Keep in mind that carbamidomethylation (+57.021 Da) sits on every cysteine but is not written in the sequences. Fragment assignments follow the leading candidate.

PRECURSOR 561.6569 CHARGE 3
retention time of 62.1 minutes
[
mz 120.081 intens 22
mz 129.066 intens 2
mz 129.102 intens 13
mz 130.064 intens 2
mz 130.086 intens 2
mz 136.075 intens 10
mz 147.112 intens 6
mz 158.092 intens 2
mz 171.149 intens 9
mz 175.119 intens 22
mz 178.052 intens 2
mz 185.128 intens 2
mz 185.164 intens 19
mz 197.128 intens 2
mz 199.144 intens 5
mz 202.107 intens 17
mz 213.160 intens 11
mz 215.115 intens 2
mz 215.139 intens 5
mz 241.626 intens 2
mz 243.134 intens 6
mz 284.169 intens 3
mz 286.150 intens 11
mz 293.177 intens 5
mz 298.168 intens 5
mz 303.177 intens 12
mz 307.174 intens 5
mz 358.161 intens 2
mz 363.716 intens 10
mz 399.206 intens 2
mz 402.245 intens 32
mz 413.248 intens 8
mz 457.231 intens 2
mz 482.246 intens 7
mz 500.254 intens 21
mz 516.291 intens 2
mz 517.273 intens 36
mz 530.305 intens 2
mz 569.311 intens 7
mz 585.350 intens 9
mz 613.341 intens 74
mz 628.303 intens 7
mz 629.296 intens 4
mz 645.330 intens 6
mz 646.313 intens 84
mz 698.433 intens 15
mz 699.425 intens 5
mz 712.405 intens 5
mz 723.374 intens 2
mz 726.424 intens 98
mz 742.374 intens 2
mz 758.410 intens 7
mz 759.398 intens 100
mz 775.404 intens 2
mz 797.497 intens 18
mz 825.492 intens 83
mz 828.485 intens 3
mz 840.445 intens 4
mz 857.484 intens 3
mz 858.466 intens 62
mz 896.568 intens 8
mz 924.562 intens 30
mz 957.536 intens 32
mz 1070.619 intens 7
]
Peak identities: 175.119 y1 | 303.177 y2 | 402.245 y3 | 517.273 y4 | 646.313 y5 | 759.398 y6 | 858.466 y7 | 957.536 y8 | 1070.619 y9 | 399.206 b3 | 500.254 b4 | 613.341 b5 | 307.174 b5^2+ | 726.424 b6 | 363.716 b6^2+ | 825.492 b7 | 413.248 b7^2+ | 924.562 b8 | 158.092 y1-NH3 | 286.150 y2-NH3 | 628.303 y5-H2O | 742.374 y6-NH3 | 482.246 b4-H2O | 241.626 b4-H2O^2+ | 298.168 b5-H2O^2+ | 585.350 a5 | 698.433 a6 | 797.497 a7 | 896.568 a8 | 171.149 VV-CO internal | 185.164 IV-CO internal | 197.128 TI-H2O internal | 199.144 VV internal | 213.160 IV internal | 215.139 TI internal | 243.134 LE internal | 358.161 LEN(deam) internal | 457.231 VLEN(deam) internal
Interpretation: NRQTIIVVLEN(deam)VQR
Probability correct: 99%
Chemical formula: C72H127N23O23
Mass error: +0.8 ppm
From protein: Apolipoprotein B-100 (APOB, P04114)
Residues: 2084-2097

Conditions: Source organism: Homo sapiens. Sample conditions: material: depleted plasma; treatment: adalimumab; clinical group: axial spondyloarthritis, responder. The protein sample was treated with trypsin for digestion. The instrument was Q Exactive HF.